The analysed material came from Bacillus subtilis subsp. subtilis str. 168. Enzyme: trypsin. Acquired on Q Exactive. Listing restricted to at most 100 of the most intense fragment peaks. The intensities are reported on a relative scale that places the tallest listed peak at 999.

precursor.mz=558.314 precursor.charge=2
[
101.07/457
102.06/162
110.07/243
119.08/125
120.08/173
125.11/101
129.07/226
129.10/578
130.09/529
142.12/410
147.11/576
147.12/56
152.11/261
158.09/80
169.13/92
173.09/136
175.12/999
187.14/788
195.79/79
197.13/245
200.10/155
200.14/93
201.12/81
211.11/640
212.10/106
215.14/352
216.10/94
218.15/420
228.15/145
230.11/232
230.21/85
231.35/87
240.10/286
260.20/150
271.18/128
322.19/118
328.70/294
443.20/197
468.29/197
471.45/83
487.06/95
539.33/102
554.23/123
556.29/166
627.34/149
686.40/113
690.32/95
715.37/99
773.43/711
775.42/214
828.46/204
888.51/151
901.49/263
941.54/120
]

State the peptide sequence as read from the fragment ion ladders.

A precursor at m/z 558.314 with charge 2+ means a neutral mass of 1114.613 Da.

Beginning at water plus a proton (19.018), read the y ions from the C-terminus:
y1 147.11: +128.09 = K
y2 218.15: +71.04 = A
y4 468.29: +250.14 = maybe H + L/I; order not shown
y5 539.33: +71.04 = A
y6 686.40: +147.07 = F
y7 773.43: +87.03 = S
y8 901.49: +128.06 = Q
Beyond the last y ion, up to the whole peptide (MH+): 214.13 = maybe L/I + T; order not shown

Sequence with mass gaps: [gap 214.13]QSFA[gap 250.14]AK.

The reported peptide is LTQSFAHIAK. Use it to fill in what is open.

214.13: LT, 214.132 by calculation
250.14: HI, 250.143 by calculation
Total: 1114.613 Da calculated, 1114.613 Da from the precursor.

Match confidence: very strong, 99%
Peak annotations:
mz,ion
147.11,y1
218.15,y2
468.29,y4
539.33,y5
686.40,y6
773.43,y7
901.49,y8
215.14,b2
129.10,y1-H2O
130.09,y1-NH3
200.14,y2-H2O
201.12,y2-NH3
197.13,b2-H2O
187.14,a2
322.19,int(AHI)
101.07,imm(Q)
110.07,imm(H)
120.08,imm(F)